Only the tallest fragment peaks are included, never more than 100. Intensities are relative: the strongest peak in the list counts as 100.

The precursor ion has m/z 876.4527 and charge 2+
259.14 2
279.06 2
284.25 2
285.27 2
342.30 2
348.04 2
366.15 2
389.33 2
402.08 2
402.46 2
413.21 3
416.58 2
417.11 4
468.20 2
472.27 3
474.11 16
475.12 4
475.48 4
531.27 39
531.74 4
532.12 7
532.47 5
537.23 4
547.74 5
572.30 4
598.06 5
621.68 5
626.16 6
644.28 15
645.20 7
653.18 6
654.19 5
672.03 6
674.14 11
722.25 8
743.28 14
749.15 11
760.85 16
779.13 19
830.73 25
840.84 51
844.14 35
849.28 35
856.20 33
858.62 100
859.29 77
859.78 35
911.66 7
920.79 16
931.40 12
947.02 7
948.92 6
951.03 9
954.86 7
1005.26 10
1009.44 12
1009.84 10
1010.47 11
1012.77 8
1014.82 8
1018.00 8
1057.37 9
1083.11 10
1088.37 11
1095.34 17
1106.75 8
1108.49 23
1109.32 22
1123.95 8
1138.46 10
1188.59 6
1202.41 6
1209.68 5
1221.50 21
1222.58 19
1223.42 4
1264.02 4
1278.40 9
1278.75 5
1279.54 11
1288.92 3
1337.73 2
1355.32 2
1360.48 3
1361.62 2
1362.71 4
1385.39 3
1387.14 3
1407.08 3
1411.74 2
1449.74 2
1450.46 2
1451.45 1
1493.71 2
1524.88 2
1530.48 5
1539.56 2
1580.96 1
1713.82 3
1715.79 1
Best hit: DYIEDFLLVIGGNQR
Assignment confidence: fairly high
Mods: none
Elemental formula: C79H122N20O25
Calculated monoisotopic mass: 1750.8890 Da
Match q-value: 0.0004
Organism: Saccharomyces cerevisiae
Precursor neutral mass: 1750.891 Da
Peak labels: 417.11 y3, 474.11 y4, 531.27 y5, 644.28 y6, 743.28 y7, 856.20 y8, 279.06 b2, 1009.44 b8, 1108.49 b9, 1221.50 b10, 1449.74 b13, 626.16 y6-H2O, 475.12 y4 isotope, 645.20 y6 isotope, 1222.58 b10 isotope

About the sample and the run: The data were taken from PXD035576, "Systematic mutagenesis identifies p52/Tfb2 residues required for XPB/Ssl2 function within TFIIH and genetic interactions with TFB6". The analysed material came from Saccharomyces cerevisiae. The sample: material: Rad3-protein A immunoprecipitate (TFIIH) from whole-cell extract; medium: CSM minus leucine; extract: IgG pull-down, TEV elution, trypsin digest. Cleavage enzyme: trypsin. The instrument was Orbitrap Eclipse. Fragment masses are of low resolution, good to about 0.5 m/z.